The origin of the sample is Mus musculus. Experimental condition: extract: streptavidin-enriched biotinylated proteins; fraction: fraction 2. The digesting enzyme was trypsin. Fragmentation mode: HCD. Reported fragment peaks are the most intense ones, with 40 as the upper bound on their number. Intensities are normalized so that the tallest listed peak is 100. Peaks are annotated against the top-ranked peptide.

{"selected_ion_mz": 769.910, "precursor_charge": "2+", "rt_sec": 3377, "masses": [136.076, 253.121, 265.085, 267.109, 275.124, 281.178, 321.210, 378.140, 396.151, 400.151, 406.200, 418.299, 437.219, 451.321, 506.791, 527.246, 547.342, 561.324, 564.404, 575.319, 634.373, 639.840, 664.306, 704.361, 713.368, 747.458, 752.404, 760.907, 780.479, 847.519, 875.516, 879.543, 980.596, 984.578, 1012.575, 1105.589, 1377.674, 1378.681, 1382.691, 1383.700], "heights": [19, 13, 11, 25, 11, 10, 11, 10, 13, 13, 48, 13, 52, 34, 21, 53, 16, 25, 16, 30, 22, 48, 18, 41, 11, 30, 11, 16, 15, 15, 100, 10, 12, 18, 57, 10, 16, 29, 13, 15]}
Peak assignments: y4 (527.246), y5 (664.306), b1 (418.299), b2 (547.342), b3 (634.373), b4 (747.458), b5 (875.516), b6 (1012.575), b6(2+) (506.791), b7(2+) (575.319), b8(2+) (639.840), b9(2+) (704.361), a5 (847.519), a6 (984.578), p-18(2+) (760.907), internal HE (267.109), internal HH (275.124), internal HEE-18 (378.140), internal HEE (396.151)
Suggested sequence: (tmtpro)-LESLQHHEEL - near certain, 99%
Modified residues: a TMTpro tag on the N-terminus
Molecular formula: C61[13C]7H108N16[15N]2O22
Monoisotopic mass: 1537.8061 Da
Bonds covered: 9 of 9
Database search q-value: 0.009
Protein's organism: Mus musculus